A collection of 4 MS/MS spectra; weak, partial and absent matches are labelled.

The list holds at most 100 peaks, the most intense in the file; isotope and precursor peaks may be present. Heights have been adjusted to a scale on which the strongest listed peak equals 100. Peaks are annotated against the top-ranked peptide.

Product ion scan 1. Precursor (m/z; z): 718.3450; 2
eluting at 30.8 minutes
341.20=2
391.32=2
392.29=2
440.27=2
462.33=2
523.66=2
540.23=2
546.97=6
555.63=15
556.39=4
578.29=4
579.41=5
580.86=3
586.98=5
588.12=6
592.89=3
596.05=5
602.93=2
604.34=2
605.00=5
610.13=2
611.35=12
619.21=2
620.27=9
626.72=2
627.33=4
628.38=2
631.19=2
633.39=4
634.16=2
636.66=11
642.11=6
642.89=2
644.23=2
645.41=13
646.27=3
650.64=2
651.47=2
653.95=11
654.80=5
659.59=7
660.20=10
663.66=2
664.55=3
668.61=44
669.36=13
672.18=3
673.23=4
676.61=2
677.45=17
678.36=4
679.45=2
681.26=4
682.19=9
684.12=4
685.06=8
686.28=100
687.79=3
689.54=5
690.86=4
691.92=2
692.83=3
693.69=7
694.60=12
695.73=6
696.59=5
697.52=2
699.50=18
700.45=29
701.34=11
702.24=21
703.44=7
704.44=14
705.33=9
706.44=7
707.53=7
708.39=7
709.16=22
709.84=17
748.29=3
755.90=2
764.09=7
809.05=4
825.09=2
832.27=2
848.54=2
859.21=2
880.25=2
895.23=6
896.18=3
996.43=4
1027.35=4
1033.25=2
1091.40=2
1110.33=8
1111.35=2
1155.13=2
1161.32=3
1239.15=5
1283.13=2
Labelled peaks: y5 (627.33); y8 +TMH (996.43); y9²⁺ +N (555.63); y10²⁺ +E (620.27); y11²⁺ +P (668.61); b4 (440.27); b6 +TM (672.18); b8 +HA (880.25); b9 +M[+15.9949] (1027.35); y3-NH3 (392.29); y10-H2O²⁺ (611.35); precursor-H2O²⁺ (709.16); y5 isotope (628.38)
Suggested sequence: VPENTMHAM[+15.9949]QQK[+6.0201]
Estimated confidence: 0.80
Other contenders: VPENTM[+15.9949]HAMQQK[+6.0201] (prob. 0.20)
The peaks do not settle the modification site.
Protein's organism: Mus musculus

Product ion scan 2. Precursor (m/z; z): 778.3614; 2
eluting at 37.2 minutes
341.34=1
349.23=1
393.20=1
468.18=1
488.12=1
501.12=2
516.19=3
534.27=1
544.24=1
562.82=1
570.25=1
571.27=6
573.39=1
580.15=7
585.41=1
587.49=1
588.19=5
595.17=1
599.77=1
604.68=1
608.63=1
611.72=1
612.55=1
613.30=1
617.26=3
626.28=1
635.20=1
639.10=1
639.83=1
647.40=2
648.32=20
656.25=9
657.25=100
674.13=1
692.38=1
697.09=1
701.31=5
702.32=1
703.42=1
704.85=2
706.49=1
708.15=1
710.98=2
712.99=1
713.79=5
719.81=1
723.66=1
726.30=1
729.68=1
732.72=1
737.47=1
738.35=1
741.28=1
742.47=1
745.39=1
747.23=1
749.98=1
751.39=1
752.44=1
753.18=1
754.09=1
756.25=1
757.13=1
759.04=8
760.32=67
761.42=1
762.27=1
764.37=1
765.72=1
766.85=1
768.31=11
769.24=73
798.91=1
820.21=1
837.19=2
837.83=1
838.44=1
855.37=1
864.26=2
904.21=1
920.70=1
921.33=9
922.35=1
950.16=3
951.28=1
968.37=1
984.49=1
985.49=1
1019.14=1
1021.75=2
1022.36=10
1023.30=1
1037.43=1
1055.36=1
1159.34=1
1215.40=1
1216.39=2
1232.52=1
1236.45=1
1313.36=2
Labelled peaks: y4 (588.19); y5 +L (701.31); y6 +Y (864.26); y7 +G (921.33); y8 +T (1022.36); y9²⁺ +H (580.15); y11 +PG (1313.36); y11²⁺ (657.25); y12²⁺ +L (713.79); y11-H2O²⁺ (648.32); b5-H2O (516.19); b6-H2O (617.26); precursor-H2O²⁺ (769.24); y5 isotope (702.32); y7 isotope (922.35); y8 isotope (1023.30)
Suggested sequence: ELPGHTGYLSC[+57.0215]C[+57.0215]R[+6.0201]
Estimated confidence: 0.99
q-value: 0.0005
Stretches of unproven order: P3-G4, S10-R13

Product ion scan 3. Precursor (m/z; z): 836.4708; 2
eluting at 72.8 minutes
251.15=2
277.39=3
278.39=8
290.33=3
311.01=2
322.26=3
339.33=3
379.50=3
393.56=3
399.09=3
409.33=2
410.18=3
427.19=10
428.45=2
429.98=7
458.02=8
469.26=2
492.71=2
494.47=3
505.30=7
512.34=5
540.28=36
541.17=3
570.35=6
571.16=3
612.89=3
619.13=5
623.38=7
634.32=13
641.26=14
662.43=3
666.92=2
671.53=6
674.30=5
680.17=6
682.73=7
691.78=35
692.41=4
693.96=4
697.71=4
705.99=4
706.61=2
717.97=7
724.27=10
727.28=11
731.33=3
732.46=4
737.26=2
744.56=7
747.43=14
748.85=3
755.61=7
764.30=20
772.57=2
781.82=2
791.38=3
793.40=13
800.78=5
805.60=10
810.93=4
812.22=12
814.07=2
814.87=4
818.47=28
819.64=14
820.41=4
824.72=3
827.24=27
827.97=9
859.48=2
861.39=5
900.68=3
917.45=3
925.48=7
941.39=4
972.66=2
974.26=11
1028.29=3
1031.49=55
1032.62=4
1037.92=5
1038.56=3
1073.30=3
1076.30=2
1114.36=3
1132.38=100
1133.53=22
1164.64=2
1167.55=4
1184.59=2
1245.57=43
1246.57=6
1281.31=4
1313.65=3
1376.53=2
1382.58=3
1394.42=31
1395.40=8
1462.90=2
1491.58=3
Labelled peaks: y2 +PR[+6.0201] (278.39); y4 +NI (505.30); y5 +E (634.32); y6 +L (747.43); y8 +GL (917.45); y9 +G (974.26); y10 +G (1031.49); y11 +T (1132.38); y12 +I (1245.57); y13 +H (1382.58); y13²⁺ (691.78); b4 (427.19); b5 +I (540.28); b6 +T (641.26); b9 +GGG (812.22); b10 +L (925.48); b11 +L (1038.56); b12 +E (1167.55); b14 +NI (1394.42); b15 +P (1491.58); b7-H2O (680.17); b8-H2O (737.26); a4 (399.09); a5 (512.34); y14²⁺ or a8 (727.28); precursor-H2O²⁺ (827.24); b5 isotope (541.17); y10 isotope (1032.62); y11 isotope (1133.53); y12 isotope (1246.57); b14 isotope (1395.40)
Suggested sequence: AFAHITGGGLLENIPR[+6.0201]
Estimated confidence: 0.99
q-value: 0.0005
Protein's organism: Mus musculus
Stretches of unproven order: A1-A3, N13-I14

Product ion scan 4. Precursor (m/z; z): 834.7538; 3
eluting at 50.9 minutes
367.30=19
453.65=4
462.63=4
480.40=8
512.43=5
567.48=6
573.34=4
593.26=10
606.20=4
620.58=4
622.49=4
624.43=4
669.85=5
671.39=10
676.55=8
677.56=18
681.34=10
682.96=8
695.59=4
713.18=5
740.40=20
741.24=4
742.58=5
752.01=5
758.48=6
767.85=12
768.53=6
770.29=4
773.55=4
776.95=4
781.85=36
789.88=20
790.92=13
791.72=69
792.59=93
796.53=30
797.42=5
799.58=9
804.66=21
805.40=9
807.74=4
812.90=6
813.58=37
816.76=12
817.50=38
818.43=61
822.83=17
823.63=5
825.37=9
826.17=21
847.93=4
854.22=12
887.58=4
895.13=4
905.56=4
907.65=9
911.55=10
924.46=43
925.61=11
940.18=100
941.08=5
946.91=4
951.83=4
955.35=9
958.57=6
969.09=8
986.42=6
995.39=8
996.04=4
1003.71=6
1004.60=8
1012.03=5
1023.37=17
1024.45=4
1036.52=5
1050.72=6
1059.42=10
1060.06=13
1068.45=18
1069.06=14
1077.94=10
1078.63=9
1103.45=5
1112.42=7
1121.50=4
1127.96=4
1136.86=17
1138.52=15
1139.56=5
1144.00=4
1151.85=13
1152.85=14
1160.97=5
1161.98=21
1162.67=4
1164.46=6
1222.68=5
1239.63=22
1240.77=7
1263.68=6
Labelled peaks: y3 +SVR[+6.0201] (367.30); y4 +I (480.40); y5 +S (567.48); y6 +N (681.34); y7 +D (796.53); y8 +Q (924.46); y9 +V (1023.37); y10 +D (1138.52); y11 +T (1239.63); y12²⁺ +V (669.85); y14²⁺ +MQ (799.58); y17²⁺ +PSQ (955.35); y20²⁺ +IDK[+6.0201] (1136.86); b5 (593.26); b8 +PSQ (905.56); b9 +M (1036.52); b10 +Q (1164.46); b11 +V (1263.68); b12²⁺ +T (682.96); b13²⁺ +D (740.40); b14²⁺ +V (789.88); b15²⁺ +Q (854.22); b16²⁺ +D (911.55); b18²⁺ +NS (1012.03); b19²⁺ +I (1068.45); b21²⁺ +SV (1161.98); y7 isotope (797.42); y8 isotope (925.61); y9 isotope (1024.45); y10 isotope (1139.56); y11 isotope (1240.77)
Suggested sequence: TEIDK[+6.0201]PSQMQVTDVQDNSISVR[+6.0201]
Estimated confidence: 0.99
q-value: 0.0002
Protein's organism: Mus musculus
Stretches of unproven order: T1-E2, I3-K5, P6-Q8, S20-V21

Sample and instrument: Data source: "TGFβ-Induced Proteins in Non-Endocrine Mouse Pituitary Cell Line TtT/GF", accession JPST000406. Material from Mus musculus was analysed. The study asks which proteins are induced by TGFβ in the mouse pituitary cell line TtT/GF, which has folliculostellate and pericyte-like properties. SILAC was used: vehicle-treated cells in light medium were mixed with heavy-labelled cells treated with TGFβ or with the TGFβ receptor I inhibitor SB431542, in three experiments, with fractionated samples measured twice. The proteins were cleaved with trypsin. The mass spectrometer was LTQ Orbitrap. MS2 resolution: low (0.5 m/z tolerance).